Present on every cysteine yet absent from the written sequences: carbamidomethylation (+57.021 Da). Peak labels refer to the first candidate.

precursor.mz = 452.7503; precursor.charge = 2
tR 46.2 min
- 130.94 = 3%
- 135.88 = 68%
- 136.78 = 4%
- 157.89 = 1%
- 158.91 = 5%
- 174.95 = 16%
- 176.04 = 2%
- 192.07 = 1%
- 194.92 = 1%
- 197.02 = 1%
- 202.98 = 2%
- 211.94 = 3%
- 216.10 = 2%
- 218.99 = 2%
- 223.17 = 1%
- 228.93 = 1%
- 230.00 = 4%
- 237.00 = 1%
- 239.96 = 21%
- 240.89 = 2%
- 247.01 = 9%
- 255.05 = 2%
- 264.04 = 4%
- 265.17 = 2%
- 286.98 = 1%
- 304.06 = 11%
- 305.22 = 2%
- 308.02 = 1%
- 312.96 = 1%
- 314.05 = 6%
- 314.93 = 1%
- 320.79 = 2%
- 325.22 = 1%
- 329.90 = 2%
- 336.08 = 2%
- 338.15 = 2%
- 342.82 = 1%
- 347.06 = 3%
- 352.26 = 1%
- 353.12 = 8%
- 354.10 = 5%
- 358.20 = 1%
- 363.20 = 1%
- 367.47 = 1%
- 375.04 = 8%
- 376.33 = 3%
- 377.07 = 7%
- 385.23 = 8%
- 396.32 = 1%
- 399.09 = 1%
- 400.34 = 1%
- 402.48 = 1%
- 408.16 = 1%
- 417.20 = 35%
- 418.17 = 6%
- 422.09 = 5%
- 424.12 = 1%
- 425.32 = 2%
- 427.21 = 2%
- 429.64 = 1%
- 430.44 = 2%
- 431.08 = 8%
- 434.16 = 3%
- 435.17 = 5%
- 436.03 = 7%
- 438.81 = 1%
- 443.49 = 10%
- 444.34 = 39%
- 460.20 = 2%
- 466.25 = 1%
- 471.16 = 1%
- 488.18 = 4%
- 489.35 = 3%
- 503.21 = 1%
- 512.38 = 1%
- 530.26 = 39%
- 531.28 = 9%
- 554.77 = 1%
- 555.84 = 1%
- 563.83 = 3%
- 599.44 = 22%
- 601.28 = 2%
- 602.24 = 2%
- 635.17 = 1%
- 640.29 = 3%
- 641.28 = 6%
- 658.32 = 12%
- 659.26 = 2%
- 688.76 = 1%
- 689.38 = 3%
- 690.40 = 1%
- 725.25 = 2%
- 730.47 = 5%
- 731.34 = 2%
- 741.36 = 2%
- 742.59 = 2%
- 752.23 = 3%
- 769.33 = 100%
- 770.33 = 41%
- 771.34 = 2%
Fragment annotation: y(1) +R (174.95), y(2) +E (304.06), y(3) +L (417.20), y(4) +L (530.26), y(5) +K (658.32), b(2) +MD (247.01), b(3) +K (375.04), b(4) +L (488.18), y(5)-18 (640.29), y(5)-17 (641.28), a(2) (218.99), a(3) (347.06), p-18^2+ (443.49), y(3) isotope (418.17), y(4) isotope (531.28), y(5) isotope (659.26)
Proposed peptide: MDKLLER
Conf.: 98%
PTMs: none | Chemical formula: C38H69N11O12S | Intensity explained: 27% | Backbone bonds with an ion: 5 of 6 | From protein: Peptidase T (pepT, P65804) | Location: 1-7 | Precursor neutral mass: 903.486 Da

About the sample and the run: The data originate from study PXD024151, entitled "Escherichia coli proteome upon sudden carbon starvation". This one is from Escherichia coli. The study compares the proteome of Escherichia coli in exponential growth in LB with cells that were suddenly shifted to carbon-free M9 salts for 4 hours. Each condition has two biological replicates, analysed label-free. The sample: material: cells. Digestion was done with trypsin. Data were collected with CID fragmentation on LTQ Orbitrap Elite. Fragment m/z values are accurate only to about 0.5.